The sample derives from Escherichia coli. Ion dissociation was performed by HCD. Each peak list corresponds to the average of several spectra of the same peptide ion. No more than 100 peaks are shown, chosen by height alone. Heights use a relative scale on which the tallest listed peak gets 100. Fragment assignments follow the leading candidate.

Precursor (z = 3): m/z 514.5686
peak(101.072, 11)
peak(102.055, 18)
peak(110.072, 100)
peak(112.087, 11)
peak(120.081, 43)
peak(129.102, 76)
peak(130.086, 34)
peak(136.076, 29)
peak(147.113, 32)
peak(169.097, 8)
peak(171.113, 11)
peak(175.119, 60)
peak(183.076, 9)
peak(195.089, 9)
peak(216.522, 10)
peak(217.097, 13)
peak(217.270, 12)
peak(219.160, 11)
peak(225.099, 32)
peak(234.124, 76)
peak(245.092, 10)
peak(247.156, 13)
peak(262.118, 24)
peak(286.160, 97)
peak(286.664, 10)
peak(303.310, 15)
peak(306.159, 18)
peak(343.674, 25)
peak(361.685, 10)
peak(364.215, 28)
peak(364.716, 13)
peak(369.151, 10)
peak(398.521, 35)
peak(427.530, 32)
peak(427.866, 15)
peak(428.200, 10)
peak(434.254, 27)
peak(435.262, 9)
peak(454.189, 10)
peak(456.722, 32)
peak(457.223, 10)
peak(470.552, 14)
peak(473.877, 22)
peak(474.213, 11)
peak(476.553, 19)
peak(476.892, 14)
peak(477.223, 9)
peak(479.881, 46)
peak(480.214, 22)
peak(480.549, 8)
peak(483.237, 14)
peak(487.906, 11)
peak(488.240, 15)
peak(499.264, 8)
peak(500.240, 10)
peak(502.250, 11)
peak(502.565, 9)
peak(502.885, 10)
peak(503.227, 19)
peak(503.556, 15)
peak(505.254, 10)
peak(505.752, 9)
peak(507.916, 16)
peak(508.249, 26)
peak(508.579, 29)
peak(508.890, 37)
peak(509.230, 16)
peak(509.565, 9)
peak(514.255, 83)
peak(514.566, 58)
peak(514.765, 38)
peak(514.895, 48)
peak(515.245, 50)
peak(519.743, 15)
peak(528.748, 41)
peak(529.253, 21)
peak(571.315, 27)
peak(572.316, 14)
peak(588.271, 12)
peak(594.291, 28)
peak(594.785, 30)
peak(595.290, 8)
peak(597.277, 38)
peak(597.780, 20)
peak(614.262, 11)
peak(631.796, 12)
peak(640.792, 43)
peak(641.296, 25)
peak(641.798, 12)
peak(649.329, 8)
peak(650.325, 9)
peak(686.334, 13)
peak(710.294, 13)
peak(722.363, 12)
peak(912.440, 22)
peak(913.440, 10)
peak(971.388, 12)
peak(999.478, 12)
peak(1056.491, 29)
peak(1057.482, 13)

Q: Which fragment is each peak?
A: 175.119 = y1 +R; 306.159 = y2 +M; 434.254 = y3 +K; 571.315 = y4 +H; 286.160 = y4²⁺; 686.334 = y5 +D; 343.674 = y5²⁺; 912.440 = y7 +PE; 456.722 = y7²⁺; 999.478 = y8 +S; 500.240 = y8²⁺; 1056.491 = y9 +G; 528.748 = y9²⁺; 597.277 = y10²⁺ +H; 398.521 = y10³⁺; 640.792 = y11²⁺ +S; 427.530 = y11³⁺; 476.553 = y12³⁺ +F; 262.118 = b2 +NF; 971.388 = b9; 519.743 = y9-H2O²⁺; 588.271 = y10-H2O²⁺; 631.796 = y11-H2O²⁺; 245.092 = b2-NH3; 710.294 = b7-NH3; 234.124 = a2; 508.890 = precursor-NH3³⁺; 514.566 = precursor³⁺; 195.089 = int(HG); 225.099 = int(SH); 369.151 = int(SHGS); 102.055 = imm E; 110.072 = imm H; 112.087 = imm R-NH3; 120.081 = imm F; 286.664 = y4²⁺ 13C; 427.866 = y11³⁺ 13C; 428.200 = y11³⁺ 13C2; 435.262 = y3 13C; 457.223 = y7²⁺ 13C; 476.892 = y12³⁺ 13C; 477.223 = y12³⁺ 13C2; 509.230 = precursor-NH3³⁺ 13C; 509.565 = precursor-NH3³⁺ 13C2; 514.895 = precursor³⁺ 13C; 529.253 = y9²⁺ 13C; 572.316 = y4 13C; 597.780 = y10²⁺ 13C; 641.296 = y11²⁺ 13C; 641.798 = y11²⁺ 13C2; 913.440 = y7 13C; 1057.482 = y9 13C

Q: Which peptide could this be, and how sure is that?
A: NFSHGSPEDHKMR
Chance of being right: 99%